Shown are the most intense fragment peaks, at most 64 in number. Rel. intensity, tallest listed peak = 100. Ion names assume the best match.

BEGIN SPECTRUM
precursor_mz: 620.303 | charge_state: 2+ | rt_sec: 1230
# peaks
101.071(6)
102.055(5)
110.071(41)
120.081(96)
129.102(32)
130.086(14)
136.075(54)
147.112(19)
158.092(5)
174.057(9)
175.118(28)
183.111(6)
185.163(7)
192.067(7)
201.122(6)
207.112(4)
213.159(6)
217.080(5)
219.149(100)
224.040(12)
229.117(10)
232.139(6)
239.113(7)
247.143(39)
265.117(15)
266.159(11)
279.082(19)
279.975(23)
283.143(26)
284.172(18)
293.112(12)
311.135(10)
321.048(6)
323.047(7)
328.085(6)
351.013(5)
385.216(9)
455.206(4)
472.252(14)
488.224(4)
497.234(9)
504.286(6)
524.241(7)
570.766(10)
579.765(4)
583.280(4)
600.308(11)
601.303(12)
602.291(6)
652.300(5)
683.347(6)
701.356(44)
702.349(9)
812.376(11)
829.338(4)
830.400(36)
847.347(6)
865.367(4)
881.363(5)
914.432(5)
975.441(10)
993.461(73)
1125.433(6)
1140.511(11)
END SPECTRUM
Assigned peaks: immonium Q = 101.071 | immonium E = 102.055 | immonium H = 110.071 | immonium F = 120.081 | y1-18 = 129.102 | y1-17 = 130.086 | immonium Y = 136.075 | y1 = 147.112 | a2 = 219.149 | int(TH) = 239.113 | b2 = 247.143 | int(YE-28) = 265.117 | y2-18 = 266.159 | int(FY-28) = 283.143 | y2 = 284.172 | int(YE) = 293.112 | int(FY) = 311.135 | y3 = 385.216 | y4 = 472.252 | y8-18^2 = 488.224 | y8^2 = 497.234 | y9^2 = 570.766 | y5-17 = 583.280 | y5 = 600.308 | y6-18 = 683.347 | y6 = 701.356 | y7-18 = 812.376 | y7 = 830.400 | y8-18 = 975.441 | y8 = 993.461 | y9 = 1140.511
ID: VFYETQSTHK [99%]
Theoretical neutral mass: 1238.5932 Da
Share of listed intensity explained: 75%
Bonds covered: 9 of 9
Neutral mass: 1238.591 Da
Stretches of unproven order: none

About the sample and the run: Digestion protease: trypsin. The data come from Q Exactive HF.